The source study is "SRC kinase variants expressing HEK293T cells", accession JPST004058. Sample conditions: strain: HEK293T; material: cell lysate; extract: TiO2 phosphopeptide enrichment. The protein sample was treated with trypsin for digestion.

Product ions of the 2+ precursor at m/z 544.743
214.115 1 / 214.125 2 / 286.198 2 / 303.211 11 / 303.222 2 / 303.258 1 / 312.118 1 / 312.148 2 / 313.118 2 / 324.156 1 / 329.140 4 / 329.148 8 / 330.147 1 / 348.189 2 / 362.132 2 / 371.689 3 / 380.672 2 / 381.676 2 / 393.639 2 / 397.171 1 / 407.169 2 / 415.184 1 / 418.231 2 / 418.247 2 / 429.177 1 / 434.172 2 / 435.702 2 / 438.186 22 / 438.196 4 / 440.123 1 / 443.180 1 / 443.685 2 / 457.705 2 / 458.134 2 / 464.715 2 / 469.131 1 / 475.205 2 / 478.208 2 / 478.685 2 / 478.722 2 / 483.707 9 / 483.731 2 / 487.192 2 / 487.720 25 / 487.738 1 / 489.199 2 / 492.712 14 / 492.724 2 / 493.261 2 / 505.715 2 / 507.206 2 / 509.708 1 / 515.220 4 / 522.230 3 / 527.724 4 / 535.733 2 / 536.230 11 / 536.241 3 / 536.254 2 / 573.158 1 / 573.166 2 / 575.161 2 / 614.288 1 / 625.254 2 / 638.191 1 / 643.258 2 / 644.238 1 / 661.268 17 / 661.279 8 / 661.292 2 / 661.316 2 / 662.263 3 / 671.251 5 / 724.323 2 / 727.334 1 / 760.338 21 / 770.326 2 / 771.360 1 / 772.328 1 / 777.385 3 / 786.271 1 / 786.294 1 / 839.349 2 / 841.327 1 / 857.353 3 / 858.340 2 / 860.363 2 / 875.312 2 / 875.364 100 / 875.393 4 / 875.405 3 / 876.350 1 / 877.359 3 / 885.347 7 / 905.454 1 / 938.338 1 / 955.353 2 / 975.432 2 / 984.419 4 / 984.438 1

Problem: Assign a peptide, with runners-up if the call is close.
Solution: NVDVY(+79.97)DKR
P(correct): 0.99

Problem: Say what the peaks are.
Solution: 875.36 [y6] | 487.72 [y7++] | 438.19 [y6++] | 760.34 [y5] | 661.27 [y4] | 303.21 [y2] | 536.23 [precursor-NH3++] | 329.15 [b3] | 671.25 [b5] | 857.35 [y6-H2O] | 535.73 [precursor-H2O++] | 478.72 [y7-H2O++] | 458.13 [int(DVY(+79.97))] | 643.26 [y4-H2O] | 858.34 [y6-NH3] | 418.25 [y3] | 380.67 [y5++] | 786.27 [b6] | 429.18 [y6-H2O++] | 214.12 [b2] | 312.12 [b3-NH3] | 573.16 [int(DVY(+79.97)D)] | 644.24 [y4-NH3]